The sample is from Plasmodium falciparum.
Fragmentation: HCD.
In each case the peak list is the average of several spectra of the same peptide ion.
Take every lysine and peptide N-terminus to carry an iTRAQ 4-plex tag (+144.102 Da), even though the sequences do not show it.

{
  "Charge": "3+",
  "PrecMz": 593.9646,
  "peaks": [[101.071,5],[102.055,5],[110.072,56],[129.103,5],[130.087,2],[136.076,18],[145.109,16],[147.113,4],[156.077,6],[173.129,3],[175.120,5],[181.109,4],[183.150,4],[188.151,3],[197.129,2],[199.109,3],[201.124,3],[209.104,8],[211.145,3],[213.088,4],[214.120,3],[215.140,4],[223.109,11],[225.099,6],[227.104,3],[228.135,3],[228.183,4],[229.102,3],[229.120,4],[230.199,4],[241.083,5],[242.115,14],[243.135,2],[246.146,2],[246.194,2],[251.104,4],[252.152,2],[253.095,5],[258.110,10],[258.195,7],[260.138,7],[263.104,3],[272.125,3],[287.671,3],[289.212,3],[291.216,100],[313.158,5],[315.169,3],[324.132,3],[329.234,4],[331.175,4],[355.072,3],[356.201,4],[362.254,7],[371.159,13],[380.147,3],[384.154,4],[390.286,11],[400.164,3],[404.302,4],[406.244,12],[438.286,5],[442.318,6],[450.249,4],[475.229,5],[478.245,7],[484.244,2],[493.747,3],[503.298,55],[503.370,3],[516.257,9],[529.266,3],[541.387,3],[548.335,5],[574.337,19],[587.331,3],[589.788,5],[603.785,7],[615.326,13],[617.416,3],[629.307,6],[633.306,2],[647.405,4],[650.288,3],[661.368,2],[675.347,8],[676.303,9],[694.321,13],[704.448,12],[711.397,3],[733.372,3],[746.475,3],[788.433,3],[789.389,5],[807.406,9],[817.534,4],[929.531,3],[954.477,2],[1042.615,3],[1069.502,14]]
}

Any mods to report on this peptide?
The answer is no.

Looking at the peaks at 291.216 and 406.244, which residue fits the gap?
Observed difference: 115.028. Matching residue: aspartate (D). Residue mass: 115.027.

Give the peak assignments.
{"y1": 291.216, "y2": 406.244, "y3": 503.298, "y3(2+)": 252.152, "y4": 574.337, "y4(2+)": 287.671, "y5": 711.397, "y5(2+)": 356.201, "b1": 260.138, "b2": 331.175, "b3": 478.245, "b5": 694.321, "b6": 807.406, "b7": 954.477, "b8": 1069.502, "b9(2+)": 603.785, "b6-H2O": 789.389, "a3": 450.249, "int HA-CO": 181.109, "int TL-H2O": 197.129, "int HA": 209.104, "int PD": 213.088, "int TL": 215.140, "int DH-CO": 225.099, "int DH": 253.095, "int FD": 263.104, "int DHA": 324.132, "int FDH": 400.164, "imm H": 110.072, "cleaved tag": 145.109}

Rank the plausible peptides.
DAFDTLFDHAPDK (99%)

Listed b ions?
b1, b2, b3, b5, b6, b7, b8 and b9.

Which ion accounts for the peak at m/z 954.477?
The ion at m/z 954.477 is b7, corresponding to the first 7 residues (DAFDTLF), charge 1+.

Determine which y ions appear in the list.
y1, y2, y3, y4 and y5.